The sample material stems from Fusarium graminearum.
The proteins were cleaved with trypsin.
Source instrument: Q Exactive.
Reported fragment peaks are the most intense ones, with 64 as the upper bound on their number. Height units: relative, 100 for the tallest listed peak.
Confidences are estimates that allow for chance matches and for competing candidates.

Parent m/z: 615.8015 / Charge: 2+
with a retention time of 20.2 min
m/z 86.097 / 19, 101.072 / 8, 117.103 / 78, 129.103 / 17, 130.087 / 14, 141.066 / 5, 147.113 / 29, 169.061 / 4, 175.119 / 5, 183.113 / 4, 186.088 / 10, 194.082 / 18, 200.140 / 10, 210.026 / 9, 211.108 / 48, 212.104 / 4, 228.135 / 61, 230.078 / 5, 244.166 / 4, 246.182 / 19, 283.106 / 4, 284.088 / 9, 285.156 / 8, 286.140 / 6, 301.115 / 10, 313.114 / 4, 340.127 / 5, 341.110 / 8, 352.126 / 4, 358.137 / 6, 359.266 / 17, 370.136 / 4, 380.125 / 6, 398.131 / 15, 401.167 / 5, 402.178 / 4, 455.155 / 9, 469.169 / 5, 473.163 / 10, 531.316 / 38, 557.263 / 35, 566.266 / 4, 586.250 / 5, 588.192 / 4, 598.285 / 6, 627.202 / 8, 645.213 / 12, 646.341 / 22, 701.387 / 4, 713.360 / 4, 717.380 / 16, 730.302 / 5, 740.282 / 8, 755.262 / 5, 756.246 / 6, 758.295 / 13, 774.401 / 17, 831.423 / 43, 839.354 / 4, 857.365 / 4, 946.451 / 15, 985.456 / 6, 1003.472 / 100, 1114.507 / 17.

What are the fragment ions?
{"immonium L/I": 86.097, "immonium Q": 101.072, "y1-H2O": 129.103, "y1-NH3": 130.087, "y1": 147.113, "QG internal": 186.088, "a2": 200.140, "b2-NH3": 211.108, "b2": 228.135, "GDG internal": 230.078, "y2": 246.182, "b3": 285.156, "GDI internal": 286.140, "QGD internal": 301.115, "QGDG internal": 358.137, "y3": 359.266, "DGDI internal": 401.167, "y5": 531.316, "y12-H2O++": 557.263, "y12++": 566.266, "y6": 646.341, "y7": 717.380, "b9-NH3": 740.282, "y8": 774.401, "y9": 831.423, "y10": 946.451, "y11-H2O": 985.456, "y11": 1003.472, "y12-NH3": 1114.507}

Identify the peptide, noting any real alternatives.
VQGDGGADGDIVK (99%)